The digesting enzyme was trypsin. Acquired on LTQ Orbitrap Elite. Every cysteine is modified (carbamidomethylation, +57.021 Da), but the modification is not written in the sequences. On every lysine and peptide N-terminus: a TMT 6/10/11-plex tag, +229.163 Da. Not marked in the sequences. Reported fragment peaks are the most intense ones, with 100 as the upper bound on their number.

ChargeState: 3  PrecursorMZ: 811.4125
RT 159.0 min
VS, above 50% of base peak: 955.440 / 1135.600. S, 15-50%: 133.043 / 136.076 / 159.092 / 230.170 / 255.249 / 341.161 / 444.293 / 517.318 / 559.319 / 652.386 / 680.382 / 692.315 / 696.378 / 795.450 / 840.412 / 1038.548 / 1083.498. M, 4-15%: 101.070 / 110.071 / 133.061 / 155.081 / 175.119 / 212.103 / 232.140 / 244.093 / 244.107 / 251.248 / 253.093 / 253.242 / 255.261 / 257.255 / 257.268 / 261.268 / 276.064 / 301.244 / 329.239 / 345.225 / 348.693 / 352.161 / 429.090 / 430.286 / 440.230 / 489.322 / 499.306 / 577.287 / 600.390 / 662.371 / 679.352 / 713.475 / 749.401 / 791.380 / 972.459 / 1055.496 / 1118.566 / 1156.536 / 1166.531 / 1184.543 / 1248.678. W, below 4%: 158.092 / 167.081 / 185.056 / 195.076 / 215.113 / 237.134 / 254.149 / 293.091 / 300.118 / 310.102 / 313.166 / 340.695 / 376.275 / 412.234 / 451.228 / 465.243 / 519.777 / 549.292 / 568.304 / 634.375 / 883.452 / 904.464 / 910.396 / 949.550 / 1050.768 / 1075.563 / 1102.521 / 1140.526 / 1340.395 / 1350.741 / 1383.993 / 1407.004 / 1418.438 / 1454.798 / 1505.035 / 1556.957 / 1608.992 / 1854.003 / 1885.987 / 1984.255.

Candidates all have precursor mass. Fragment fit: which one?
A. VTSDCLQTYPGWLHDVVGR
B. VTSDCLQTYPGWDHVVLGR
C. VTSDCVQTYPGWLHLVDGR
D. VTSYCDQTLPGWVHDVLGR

D: VTSYCDQTLPGWVHDVLGR. Looking at matched b and y ions, we get 10 for A, 12 for B, 8 for C and 21 for D.

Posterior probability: 0.99
Identified fragments:
175.119: y1
232.140: y2
345.225: y3
444.293: y4
559.319: y5
696.378: y6
348.693: y6 2+
795.450: y7
1038.548: y9
519.777: y9 2+
1135.600: y10
568.304: y10 2+
1248.678: y11
329.239: b1
430.286: b2
517.318: b3
680.382: b4
840.412: b5
955.440: b6
1083.498: b7
1184.543: b8
158.092: y1-NH3
215.113: y2-NH3
679.352: y6-NH3
1118.566: y10-NH3
499.306: b3-H2O
662.371: b4-H2O
1166.531: b8-H2O
301.244: a1
489.322: a3
652.386: a4
1055.496: a7
155.081: int. PG
237.134: int. VH
244.093: int. DQ
244.107: int. GW
253.093: int. HD
276.064: int. CD
341.161: int. PGW
352.161: int. VHD
440.230: int. PGWV
451.228: int. VHDV
465.243: int. HDVL
577.287: int. PGWVH
692.315: int. PGWVHD
101.070: imm(Q)
110.071: imm(H)
133.043: imm(C(cam))
136.076: imm(Y)
159.092: imm(W)
230.170: cleaved tag